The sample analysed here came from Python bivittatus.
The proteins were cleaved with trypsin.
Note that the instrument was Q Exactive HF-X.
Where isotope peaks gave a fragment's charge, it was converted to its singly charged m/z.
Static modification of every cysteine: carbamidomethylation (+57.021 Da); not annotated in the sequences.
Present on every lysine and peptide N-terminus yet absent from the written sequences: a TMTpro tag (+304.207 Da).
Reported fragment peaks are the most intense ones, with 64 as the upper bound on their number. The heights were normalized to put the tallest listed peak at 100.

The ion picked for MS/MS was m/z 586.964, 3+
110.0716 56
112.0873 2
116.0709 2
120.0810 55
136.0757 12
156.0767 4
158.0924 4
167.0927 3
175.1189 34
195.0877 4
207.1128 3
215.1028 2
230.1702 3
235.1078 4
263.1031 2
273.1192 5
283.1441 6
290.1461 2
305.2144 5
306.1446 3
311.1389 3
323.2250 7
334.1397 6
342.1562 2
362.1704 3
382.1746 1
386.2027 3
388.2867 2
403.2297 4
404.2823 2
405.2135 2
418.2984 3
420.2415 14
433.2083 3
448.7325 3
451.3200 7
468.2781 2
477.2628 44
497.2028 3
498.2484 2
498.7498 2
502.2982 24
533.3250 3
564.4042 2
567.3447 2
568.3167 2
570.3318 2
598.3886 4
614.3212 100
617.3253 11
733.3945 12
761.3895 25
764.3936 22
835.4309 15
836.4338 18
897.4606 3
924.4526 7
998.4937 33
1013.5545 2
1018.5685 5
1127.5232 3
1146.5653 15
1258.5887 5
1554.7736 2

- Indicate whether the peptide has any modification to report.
  Yes. Mods: deamidation on N1.

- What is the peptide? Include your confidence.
  N(+0.98)GHFYAFDVIDR (confidence 0.99)

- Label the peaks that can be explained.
  y1+ 175.1189
y2+ 290.1461
y3+ 403.2297
y4+ 502.2982
y5+ 617.3253
y6+ 764.3936
y7+ 835.4309
y8+ 998.4937
b1+ 420.2415
b2+ 477.2628
b3+ 614.3212
b4+ 761.3895
b5+ 924.4526
b6++ 498.2484
y1-NH3+ 158.0924
y2-NH3+ 273.1192
y3-NH3+ 386.2027
a4+ 733.3945
int. GH-CO 167.0927
int. GH 195.0877
int. YA-CO 207.1128
int. DV 215.1028
int. YA 235.1078
int. FD 263.1031
int. FY-CO 283.1441
int. FY 311.1389
int. AFD 334.1397
int. GHF 342.1562
int. FDV 362.1704
int. FYA 382.1746
int. AFDV 433.2083
int. YAFD 497.2028
imm H 110.0716
imm R-NH3 112.0873
imm F 120.0810
imm Y 136.0757
whole tag 305.2144
b6++ M+1 498.7498

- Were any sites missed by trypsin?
  No missed cleavages.

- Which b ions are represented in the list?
  b1, b2, b3, b4, b5 and b6.

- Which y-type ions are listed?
  y1, y2, y3, y4, y5, y6, y7 and y8.

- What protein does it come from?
  Carnitine O-palmitoyltransferase 2, mitochondrial (CPT2, A0A9F2N695), residues 253 to 264.